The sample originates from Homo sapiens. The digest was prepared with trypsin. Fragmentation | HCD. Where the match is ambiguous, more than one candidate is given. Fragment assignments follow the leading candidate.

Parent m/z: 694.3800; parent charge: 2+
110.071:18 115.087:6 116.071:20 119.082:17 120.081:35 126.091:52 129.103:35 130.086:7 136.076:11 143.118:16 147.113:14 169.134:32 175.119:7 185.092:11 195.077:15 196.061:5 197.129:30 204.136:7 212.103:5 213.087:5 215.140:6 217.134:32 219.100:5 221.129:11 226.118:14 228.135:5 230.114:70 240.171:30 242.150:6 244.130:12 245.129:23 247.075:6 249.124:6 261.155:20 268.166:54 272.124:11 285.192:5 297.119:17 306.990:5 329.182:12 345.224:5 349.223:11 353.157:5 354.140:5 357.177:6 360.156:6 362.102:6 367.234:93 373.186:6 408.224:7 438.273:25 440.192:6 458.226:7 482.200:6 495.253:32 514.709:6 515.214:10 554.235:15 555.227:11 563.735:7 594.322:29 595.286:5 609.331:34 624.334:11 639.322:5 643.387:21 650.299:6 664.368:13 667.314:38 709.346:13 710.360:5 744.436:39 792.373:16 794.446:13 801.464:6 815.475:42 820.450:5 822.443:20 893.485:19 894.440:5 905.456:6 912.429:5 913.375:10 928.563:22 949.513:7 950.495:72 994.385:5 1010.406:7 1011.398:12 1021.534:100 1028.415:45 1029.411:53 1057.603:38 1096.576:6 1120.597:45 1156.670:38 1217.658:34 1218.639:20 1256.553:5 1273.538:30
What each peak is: 147.113 = y1+ +K; 261.155 = y2+ +N; 408.224 = y3+ +F; 495.253 = y4+ +S; 594.322 = y5+ +V; 709.346 = y6+ +D; 822.443 = y7+ +L; 893.485 = y8+ +A; 950.495 = y9+ +G; 1021.534 = y10+ +A; 1120.597 = y11+ +V; 1217.658 = y12+ +P; 609.331 = y12++; 268.166 = b2+ +[+42.0106]-KP; 367.234 = b3+ +V; 438.273 = b4+ +A; 794.446 = b8+; 129.103 = y1-H2O+; 130.086 = y1-NH3+; 244.130 = y2-NH3+; 349.223 = b3-H2O+; 143.118 = a1+; 240.171 = a2+; 228.135 = VAG internal; 242.150 = GAL internal; 357.177 = GALD internal; 120.081 = imm. F
Putative peptide: [+42.0106]-KPVAGALDVSFNK, favoured, 70%; or K[+42.0106]PVAGALDVSFNK, outside chance, 20%
Neutral mass: 1386.745 Da